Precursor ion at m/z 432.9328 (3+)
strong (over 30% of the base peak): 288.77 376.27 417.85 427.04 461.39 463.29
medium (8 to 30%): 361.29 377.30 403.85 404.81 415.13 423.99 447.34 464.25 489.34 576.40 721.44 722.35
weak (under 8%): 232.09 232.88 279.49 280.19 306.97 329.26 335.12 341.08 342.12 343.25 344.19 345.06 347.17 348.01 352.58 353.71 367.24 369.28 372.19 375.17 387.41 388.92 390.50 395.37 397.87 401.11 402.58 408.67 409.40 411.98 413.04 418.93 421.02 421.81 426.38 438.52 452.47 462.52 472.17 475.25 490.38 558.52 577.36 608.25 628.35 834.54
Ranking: {"THQALGILSK[TMT6plex]": "95%"}
Elemental formula: C55[13C]4H102N15[15N]O16 | Calculated monoisotopic mass: 1295.7764 Da | Error: +0.1 ppm | Matched intensity: 67% | Bond coverage: 5 of 9 | From protein: Lamina-associated polypeptide 2, isoform alpha (TMPO, P42166) | Protein positions: 611-620 | Organism: Homo sapiens | Observed mass: 1295.777 Da
Peak labels: 288.77 is y3^2, 361.29 is b7^2, 367.24 is b3, 376.27 is y1, 377.30 is y1 M+1, 417.85 is b8^2, 427.04 is prec-18^3, 461.39 is b9^2, 463.29 is y2, 464.25 is y2 M+1, 576.40 is y3, 577.36 is y3 M+1, 608.25 is b6, 721.44 is b7, 722.35 is b7 M+1, 834.54 is b8

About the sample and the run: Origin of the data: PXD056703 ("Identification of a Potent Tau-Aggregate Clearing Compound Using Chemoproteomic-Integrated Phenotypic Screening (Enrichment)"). The sample comes from Homo sapiens. Recorded for this sample: strain: SH-SY5Y; material: cell lysate; extract: streptavidin enrichment of probe-labelled proteins. The peptides result from digestion with trypsin. The measurements used Orbitrap Fusion Lumos as the mass spectrometer and CID for fragmentation. Expect fragment mass errors of up to 0.5 m/z.